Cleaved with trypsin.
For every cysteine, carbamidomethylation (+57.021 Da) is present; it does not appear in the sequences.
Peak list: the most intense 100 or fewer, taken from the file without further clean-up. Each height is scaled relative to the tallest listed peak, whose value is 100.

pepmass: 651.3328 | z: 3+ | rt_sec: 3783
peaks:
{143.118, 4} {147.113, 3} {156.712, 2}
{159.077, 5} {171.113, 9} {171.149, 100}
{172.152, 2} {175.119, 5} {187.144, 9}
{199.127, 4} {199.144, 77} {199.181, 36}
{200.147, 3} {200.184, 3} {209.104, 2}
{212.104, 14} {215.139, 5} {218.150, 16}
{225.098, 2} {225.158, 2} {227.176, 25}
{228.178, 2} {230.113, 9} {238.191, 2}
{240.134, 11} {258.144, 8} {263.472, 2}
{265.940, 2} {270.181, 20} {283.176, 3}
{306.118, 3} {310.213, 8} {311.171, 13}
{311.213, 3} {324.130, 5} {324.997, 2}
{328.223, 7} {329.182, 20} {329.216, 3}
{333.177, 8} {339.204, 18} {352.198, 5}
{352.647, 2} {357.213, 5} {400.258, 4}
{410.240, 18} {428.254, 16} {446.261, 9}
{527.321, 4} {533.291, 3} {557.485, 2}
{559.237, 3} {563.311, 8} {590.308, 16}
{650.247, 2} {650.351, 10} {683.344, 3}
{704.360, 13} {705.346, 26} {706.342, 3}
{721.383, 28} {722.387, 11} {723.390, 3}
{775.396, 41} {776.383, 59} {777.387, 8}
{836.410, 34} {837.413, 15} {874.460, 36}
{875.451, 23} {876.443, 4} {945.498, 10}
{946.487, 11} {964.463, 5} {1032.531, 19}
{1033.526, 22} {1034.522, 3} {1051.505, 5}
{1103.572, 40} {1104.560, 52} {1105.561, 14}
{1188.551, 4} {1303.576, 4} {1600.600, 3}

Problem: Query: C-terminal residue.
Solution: Arginine (R).

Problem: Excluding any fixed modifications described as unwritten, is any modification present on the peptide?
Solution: Yes, it has deamidation on N11.

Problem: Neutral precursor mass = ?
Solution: It is 1950.977 Da, since (m/z − 1.00728) × 3 gives that value.

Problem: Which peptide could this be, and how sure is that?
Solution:
1. ILTLHADHSQN(deam)ASSTTVR (very strong, 99%)

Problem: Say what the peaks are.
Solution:
* 199.181 = a2
* 836.410 = y8
* 721.383 = y7
* 227.176 = b2
* 837.413 = y8 13C
* 704.360 = y7-NH3
* 722.387 = y7 13C
* 310.213 = b3-H2O
* 563.311 = y5
* 328.223 = b3
* 175.119 = y1
* 1051.505 = y10
* 964.463 = y9
* 1303.576 = y12
* 1188.551 = y11
* 200.184 = a2 13C
* 723.390 = y7 13C2
* 311.213 = b3-H2O 13C
* 228.178 = b2 13C

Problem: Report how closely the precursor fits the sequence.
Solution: Since the calculated m/z is 651.3326, the error works out to +0.3 ppm.

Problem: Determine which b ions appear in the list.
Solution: b2 and b3.

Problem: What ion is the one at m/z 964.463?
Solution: m/z 964.463 is labelled y9, which refers to the last 9 residues (QNASSTTVR), charge 1+.

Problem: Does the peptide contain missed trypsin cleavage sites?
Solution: There are none.